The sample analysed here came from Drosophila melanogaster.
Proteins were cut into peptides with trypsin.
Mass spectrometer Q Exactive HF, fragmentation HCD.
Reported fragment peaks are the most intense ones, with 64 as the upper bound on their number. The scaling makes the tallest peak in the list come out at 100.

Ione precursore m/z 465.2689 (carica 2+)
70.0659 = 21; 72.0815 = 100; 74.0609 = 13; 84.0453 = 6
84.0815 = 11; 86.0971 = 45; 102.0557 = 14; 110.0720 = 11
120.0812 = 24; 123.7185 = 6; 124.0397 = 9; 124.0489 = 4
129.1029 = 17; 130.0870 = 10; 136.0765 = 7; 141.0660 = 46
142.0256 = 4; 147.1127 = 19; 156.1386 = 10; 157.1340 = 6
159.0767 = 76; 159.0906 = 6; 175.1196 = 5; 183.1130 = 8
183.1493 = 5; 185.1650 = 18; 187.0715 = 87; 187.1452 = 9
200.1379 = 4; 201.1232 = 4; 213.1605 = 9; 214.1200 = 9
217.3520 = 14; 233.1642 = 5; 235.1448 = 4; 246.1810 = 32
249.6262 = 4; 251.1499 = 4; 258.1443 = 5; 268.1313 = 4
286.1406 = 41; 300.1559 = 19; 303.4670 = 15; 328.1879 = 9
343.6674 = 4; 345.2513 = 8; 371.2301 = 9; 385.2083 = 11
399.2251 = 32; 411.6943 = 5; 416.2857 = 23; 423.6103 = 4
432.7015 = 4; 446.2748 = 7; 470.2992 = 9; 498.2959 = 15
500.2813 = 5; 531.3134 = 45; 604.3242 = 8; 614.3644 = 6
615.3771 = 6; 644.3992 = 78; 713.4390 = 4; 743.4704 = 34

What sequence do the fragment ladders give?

From precursor m/z 465.2689 and charge 2+, the neutral mass comes to 928.523 Da.

y ladder, read from the C-terminal end, beginning with water plus a proton (19.018):
y1 147.1127: +128.0949 = K
y2 246.1810: +99.0683 = V
y3 345.2513: +99.0703 = V
y4 416.2857: +71.0344 = A
y5 531.3134: +115.0277 = D
y6 644.3992: +113.0858 = L/I
y7 743.4704: +99.0712 = V
From the final y ion to the full peptide (MH+): 186.06 = maybe W, or A + D, or E + G; order not shown

b series, read from the N-terminus, starting from a proton (1.007):
b? 187.0715: +186.0642 = maybe W, or A + D, or E + G; order not shown
b? 286.1406: +99.0691 = V
b? 399.2251: +113.0845 = L/I

Reading, N- to C-terminus: <186.0642>VLDAVVK (unresolved stretches are given as masses). L = Leu or Ile.

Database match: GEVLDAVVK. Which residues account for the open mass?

186.0642 Da is GE, whose residues add up to 186.064.
Whole peptide: calculated 928.523 Da, measured 928.523.

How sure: 0.99
Peak annotations:
y1	147.1127
y2	246.1810
y3	345.2513
y4	416.2857
y5	531.3134
y6	644.3992
y7	743.4704
b2	187.0715
b3	286.1406
b4	399.2251
y1-H2O	129.1029
y1-NH3	130.0870
b3-H2O	268.1313
a2	159.0767
a3	258.1443
a4	371.2301
internal VL-CO	185.1650
internal VL	213.1605
internal LDA	300.1559
internal VLD	328.1879
internal DAVV	385.2083
immonium V	72.0815
immonium E-H2O	84.0453
immonium K-NH3	84.0815
immonium L/I	86.0971
immonium E	102.0557